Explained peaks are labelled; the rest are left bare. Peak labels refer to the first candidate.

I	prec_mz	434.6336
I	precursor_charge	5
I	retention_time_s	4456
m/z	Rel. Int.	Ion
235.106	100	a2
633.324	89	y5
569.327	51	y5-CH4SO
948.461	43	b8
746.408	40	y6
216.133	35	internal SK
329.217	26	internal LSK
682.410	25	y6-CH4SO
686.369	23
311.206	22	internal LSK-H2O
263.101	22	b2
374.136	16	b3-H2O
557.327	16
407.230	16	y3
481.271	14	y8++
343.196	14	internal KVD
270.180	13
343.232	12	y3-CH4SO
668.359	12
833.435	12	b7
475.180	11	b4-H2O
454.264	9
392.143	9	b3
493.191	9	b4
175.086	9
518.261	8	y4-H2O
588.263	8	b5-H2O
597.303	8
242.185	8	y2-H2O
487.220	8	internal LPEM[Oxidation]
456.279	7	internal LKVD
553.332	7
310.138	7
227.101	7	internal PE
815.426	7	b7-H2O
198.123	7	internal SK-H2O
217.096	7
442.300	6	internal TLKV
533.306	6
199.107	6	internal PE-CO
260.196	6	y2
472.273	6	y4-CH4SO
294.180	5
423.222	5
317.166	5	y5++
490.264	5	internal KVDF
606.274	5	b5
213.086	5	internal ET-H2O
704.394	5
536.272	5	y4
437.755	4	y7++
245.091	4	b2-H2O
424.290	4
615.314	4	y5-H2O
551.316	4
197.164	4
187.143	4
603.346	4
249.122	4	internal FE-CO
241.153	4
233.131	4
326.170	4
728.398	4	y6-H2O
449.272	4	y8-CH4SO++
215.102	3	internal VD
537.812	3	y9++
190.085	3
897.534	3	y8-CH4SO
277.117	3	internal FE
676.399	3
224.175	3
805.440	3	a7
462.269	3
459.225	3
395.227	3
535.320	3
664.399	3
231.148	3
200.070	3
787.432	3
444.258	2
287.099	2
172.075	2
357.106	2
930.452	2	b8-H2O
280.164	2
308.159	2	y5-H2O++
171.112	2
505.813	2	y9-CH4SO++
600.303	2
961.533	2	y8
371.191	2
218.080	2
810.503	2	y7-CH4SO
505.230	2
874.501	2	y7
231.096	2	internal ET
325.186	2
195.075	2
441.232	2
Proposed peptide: DFETLKVDFLSKLPEM[Oxidation]LK - 99%
Modifications: oxidation on M16; Share of listed intensity explained: 77%; Cleavages seen: 14 of 17; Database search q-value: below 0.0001; Protein match: Glutathione S-transferase class-mu 26 kDa isozyme (P08515); Taxon: Schistosoma japonicum

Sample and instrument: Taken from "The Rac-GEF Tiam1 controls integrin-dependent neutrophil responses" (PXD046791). The biological source of the sample is Mus musculus. The protein sample was treated with trypsin for digestion. Fragment spectra were generated by HCD and measured on Orbitrap Fusion Lumos.